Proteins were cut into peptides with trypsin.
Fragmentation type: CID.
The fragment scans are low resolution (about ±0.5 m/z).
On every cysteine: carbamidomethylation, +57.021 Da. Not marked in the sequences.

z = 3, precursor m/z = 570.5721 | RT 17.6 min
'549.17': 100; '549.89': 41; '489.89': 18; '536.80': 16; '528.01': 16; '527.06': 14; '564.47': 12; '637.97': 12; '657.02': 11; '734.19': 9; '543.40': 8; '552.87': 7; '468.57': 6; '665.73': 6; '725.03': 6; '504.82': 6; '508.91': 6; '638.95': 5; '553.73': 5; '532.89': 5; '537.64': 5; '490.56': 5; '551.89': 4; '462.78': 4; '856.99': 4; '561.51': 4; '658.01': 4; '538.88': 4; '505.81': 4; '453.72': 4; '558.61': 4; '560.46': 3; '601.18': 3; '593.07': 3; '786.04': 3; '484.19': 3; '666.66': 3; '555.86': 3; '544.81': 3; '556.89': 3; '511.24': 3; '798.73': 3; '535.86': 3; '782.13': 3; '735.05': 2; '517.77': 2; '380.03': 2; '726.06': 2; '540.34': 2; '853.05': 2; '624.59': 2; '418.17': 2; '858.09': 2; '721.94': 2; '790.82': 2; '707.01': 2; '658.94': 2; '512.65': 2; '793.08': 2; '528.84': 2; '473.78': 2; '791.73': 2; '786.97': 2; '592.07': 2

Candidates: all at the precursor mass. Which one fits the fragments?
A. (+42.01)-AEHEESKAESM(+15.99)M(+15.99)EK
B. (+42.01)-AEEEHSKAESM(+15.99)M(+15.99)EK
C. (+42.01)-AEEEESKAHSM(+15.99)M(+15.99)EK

Option A, (+42.01)-AEHEESKAESM(+15.99)M(+15.99)EK. b and y ions matched in the spectrum: 16 for A, 12 for B and 6 for C.

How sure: firm
Explained peaks:
- 489.89: y12^3
- 508.91: b4
- 527.06: b9^2
- 528.01: y9-17^2 or y9-18^2
- 536.80: y9^2
- 564.47: parent-18^3
- 637.97: b5
- 657.02: y5
- 658.01: y5+i
- 725.03: b6
- 726.06: b6+i
- 734.19: y12^2
- 786.04: y6
- 786.97: y6+i
- 853.05: b7